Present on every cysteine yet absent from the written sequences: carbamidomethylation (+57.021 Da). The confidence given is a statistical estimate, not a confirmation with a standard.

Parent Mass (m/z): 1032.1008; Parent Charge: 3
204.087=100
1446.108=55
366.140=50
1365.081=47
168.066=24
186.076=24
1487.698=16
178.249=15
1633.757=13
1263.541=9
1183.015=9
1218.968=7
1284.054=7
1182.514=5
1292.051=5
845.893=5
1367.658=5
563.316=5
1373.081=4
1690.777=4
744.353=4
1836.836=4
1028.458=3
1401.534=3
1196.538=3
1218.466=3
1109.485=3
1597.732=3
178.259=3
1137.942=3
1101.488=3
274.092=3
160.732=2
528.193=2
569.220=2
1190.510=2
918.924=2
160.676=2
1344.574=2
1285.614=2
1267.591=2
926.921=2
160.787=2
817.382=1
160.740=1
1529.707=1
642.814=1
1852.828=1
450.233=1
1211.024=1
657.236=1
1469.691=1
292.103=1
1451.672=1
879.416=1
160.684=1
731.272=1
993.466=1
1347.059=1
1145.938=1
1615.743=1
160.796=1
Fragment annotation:
450.233: y_4
563.316: y_5
879.416: y_8
993.466: y_9
817.382: b_7-18
168.066: ox HexNAc-2H2O
186.076: ox HexNAc-H2O
204.087: ox HexNAc
366.140: ox HexHexNAc
528.193: ox Hex2HexNAc
642.814: Y0^2
744.353: Y1^2
845.893: Y2^2
918.924: Y2+Fuc^2
926.921: Y3^2
1487.698: Y1
1633.757: Y1+Fuc
1690.777: Y2
1836.836: Y2+Fuc
1852.828: Y3
Proposed peptide: YKNNSDISSTR with an N-glycan of about 1810 Da, composition not settled
Posterior probability: 0.90
Runners-up: none
Precursor neutral mass: 3093.281 Da

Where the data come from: Organism of origin: Homo sapiens. Cleavage enzyme: trypsin. The fragmentation method was HCD, and the measurements were made on Orbitrap Fusion Lumos.